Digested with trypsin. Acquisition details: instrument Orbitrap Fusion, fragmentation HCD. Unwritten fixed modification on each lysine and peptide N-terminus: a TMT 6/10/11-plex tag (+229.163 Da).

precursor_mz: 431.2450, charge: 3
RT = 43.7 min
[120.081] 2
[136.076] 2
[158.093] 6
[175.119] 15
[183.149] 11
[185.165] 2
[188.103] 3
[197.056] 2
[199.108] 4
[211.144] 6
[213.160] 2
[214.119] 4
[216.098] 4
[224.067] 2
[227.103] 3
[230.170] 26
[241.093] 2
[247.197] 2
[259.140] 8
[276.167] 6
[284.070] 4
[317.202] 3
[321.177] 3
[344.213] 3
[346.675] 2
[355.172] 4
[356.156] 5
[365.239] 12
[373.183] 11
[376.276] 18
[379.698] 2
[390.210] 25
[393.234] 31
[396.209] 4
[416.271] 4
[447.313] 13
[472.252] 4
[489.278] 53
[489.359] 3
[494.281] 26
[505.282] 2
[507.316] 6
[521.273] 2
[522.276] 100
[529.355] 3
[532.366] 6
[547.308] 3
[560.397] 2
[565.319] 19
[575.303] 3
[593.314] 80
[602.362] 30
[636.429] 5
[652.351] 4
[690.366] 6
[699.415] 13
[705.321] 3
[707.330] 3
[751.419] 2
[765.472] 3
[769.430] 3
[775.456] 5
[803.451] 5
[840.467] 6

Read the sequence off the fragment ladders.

For precursor m/z 431.2450 and charge 3+: neutral mass 1290.713 Da.

Here is the y series, read from the C-terminus and starting from water plus a proton (19.018):
y1 175.119: +156.101 = R
y2 276.167: +101.048 = T
y3 390.210: +114.043 = N
y4 489.278: +99.068 = V
y5 602.362: +113.084 = L/I
y6 699.415: +97.053 = P
Final y -> MH+: 592.31 = a gap of unknown composition

Series: b; read from: N-terminus; start: a proton (1.007):
b1 393.234: +392.227 = Y with the terminal +229.16
b2 522.276: +129.042 = E
b3 593.314: +71.038 = A
b4 690.366: +97.052 = P
b5 803.451: +113.085 = L/I

The peptide that matches is YEAPLVNTR, with a calculated mass of 1290.713 Da. Telling L from I takes more than these masses.

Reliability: 0.99
Interpreted peaks: y1 at 175.119; y2 at 276.167; y3 at 390.210; y4 at 489.278; y5 at 602.362; y6 at 699.415; b1 at 393.234; b2 at 522.276; b3 at 593.314; b4 at 690.366; b5 at 803.451; y1-NH3 at 158.093; y2-NH3 at 259.140; y3-NH3 at 373.183; y4-NH3 at 472.252; b3-H2O at 575.303; a1 at 365.239; a2 at 494.281; a3 at 565.319; a5 at 775.456; int(PL-CO) at 183.149; int(LV-CO) at 185.165; int(NT-CO) at 188.103; int(PL) at 211.144; int(LV) at 213.160; int(VN) at 214.119; int(NT) at 216.098; Imm-Y at 136.076; cleaved tag at 230.170